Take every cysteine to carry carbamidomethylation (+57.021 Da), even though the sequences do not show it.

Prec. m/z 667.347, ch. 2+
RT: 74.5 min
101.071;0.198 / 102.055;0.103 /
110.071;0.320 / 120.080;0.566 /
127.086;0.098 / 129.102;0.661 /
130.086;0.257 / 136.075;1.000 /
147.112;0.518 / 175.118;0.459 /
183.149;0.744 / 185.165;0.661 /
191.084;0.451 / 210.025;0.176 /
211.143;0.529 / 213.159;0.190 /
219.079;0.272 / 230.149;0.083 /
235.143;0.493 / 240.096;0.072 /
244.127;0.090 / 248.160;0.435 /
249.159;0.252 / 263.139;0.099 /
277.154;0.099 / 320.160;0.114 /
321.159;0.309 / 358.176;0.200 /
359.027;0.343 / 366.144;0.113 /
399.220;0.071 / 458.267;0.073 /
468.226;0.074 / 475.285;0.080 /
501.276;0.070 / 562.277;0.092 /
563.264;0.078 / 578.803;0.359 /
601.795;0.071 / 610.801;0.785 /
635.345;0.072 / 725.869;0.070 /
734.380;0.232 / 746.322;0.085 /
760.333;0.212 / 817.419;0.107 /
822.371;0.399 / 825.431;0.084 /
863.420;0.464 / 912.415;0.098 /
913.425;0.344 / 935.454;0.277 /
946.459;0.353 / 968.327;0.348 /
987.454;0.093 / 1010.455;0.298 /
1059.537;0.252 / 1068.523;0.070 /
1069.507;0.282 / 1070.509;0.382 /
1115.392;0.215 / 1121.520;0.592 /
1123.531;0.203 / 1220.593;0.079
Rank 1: LPLM(ox)ECVQVTK
Conf.: high, 99%
Modified residues: oxidation on M4
Cleavages seen: 10 of 10
Fragment matches: y1 +K 147.112, y2 +T 248.160, y4 +QV 475.285, y6 +CV 734.380, y7 +E 863.420, y8 +M(ox) 1010.455, y9 +L 1123.531, y9 2+ 562.277, y10 +P 1220.593, y10 2+ 610.801, b2 +LP 211.143, b6 760.333, b8 +VQ 987.454, y1-H2O 129.102, y1-NH3 130.086, y2-H2O 230.149, y4-NH3 458.267, y8-CH4SO 946.459, y10-CH4SO 2+ 578.803, y10-H2O 2+ 601.795, b9-H2O 1068.523, b9-NH3 1069.507, a2 183.149, prec-CH4SO 2+ 635.345, int. PLM(ox) 358.176, int. PLM(ox)ECV 746.322, immonium Q 101.071, immonium E 102.055

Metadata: The sample was obtained from Mus musculus. Recorded for this sample: strain: Pkd1 flox/flox; Pax8rtTA; TetOCre; material: primary kidney cell culture; extract: anti-Anks3 immunoprecipitate, 75 kDa gel band. For digestion, trypsin was used. Instrument = Q Exactive Plus.